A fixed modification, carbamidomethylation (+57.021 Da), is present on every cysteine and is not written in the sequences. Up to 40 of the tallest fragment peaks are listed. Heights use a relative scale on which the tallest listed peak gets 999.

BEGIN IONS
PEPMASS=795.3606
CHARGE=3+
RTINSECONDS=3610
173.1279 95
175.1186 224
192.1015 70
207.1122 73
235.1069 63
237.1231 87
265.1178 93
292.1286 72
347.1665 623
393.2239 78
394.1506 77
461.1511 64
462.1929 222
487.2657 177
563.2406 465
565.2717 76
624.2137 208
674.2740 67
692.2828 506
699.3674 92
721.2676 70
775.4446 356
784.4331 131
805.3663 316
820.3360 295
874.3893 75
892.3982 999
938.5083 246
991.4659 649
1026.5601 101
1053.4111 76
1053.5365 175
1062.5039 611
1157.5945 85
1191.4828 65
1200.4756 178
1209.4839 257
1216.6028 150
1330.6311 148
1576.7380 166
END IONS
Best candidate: YTDEDPVSTSNIAVSLETN[Deamidated]GDR (confident)
PTMs: deamidation on N19
Precursor mass error: -2.7 ppm
Matched intensity: 69%
Observed mass: 2383.060 Da
Residues whose order the peaks leave open: Y1-T2, D3-D5, S8-N11, G20-D21
Marked peaks: y1 at 175.1186, a2 at 237.1231, b2 at 265.1178, y3 at 347.1665, int(TDED) at 461.1511, y4 at 462.1929, y5 at 563.2406, b5 at 624.2137, y6-H2O at 674.2740, y6 at 692.2828, b6 at 721.2676, y7 at 805.3663, b7 at 820.3360, y8-H2O at 874.3893, y8 at 892.3982, y9 at 991.4659, y10 at 1062.5039, b11-H2O at 1191.4828, b11 at 1209.4839

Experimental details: Taxonomy: Schistosoma mansoni. Conditions of this sample: material: esophageal fragment of adult worm; time: adult, 45 days after mouse infection. Enzyme used for proteolysis: trypsin. Instrument = Q Exactive HF.